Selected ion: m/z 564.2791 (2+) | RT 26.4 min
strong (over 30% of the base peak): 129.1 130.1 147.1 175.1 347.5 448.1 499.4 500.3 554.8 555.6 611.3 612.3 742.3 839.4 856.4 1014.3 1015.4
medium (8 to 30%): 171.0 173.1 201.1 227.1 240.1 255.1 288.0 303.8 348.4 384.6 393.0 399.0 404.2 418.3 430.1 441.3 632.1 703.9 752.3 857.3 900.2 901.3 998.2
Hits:
1. LGTNMYSVSR (prob. 99%)
Modifications: none; Calculated monoisotopic mass: 1126.5441 Da
Peak annotations:
171.0: b2
175.1: y1
255.1: b3-NH3
430.1: y4-H2O
448.1: y4
611.3: y5
612.3: y5 iso1
742.3: y6
856.4: y7
857.3: y7 iso1
1014.3: y9
1015.4: y9 iso1

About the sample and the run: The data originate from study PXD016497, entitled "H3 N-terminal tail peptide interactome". Source organism: Xenopus laevis. Experimental condition: material: egg extract; extract: biotinylated H3.3 N-terminal tail peptide pull-down, streptavidin beads. Protease used: trypsin. Instrument: Orbitrap Fusion (fragmentation by HCD). Fragments were measured at unit resolution, so match them within 0.5 m/z.